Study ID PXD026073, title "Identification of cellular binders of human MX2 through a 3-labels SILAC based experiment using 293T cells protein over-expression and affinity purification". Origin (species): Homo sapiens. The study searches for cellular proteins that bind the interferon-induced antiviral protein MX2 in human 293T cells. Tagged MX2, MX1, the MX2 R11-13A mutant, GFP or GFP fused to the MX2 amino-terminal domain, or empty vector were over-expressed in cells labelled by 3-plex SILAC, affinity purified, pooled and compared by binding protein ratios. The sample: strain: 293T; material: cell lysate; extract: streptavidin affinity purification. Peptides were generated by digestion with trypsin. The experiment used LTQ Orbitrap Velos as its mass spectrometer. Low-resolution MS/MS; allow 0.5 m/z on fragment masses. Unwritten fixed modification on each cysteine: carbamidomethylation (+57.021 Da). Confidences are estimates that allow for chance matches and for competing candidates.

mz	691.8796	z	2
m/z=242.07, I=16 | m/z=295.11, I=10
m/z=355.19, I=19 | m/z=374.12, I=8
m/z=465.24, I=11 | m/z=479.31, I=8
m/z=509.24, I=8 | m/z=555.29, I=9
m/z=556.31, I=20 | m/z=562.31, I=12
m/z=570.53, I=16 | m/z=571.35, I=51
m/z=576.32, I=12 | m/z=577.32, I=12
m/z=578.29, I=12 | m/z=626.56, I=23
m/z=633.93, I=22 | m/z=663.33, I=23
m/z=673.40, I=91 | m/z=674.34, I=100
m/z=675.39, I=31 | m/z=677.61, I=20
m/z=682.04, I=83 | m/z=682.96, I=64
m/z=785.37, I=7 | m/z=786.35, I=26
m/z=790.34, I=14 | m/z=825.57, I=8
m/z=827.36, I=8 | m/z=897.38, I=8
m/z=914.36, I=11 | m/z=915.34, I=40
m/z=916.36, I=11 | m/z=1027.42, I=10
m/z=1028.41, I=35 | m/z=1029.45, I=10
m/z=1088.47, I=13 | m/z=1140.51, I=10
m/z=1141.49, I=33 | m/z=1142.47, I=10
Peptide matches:
* LQLLEDDK[+4.0251]ENR[+6.0201] (99%)
Modifications: a SILAC label on K8 and a heavy SILAC label on R11
Mass error: +0.0 ppm
Intensity explained: 34%
Bond coverage: 6 of 10
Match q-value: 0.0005
Taxon: Homo sapiens
Order taken from the database: L1-Q2, K8-E9, N10-R11
Interpreted peaks: 242.07 -> b(2)+ | 295.11 -> y(2)+ | 355.19 -> b(3)+ | 556.31 -> y(4)+ | 562.31 -> y(9)-H2O++ | 571.35 -> y(9)++ | 786.35 -> y(6)+ | 827.36 -> b(7)+ | 897.38 -> y(7)-H2O+ | 915.34 -> y(7)+ | 916.36 -> y(7)+ iso1 | 1028.41 -> y(8)+ | 1029.45 -> y(8)+ iso1 | 1088.47 -> b(9)+ | 1141.49 -> y(9)+ | 1142.47 -> y(9)+ iso1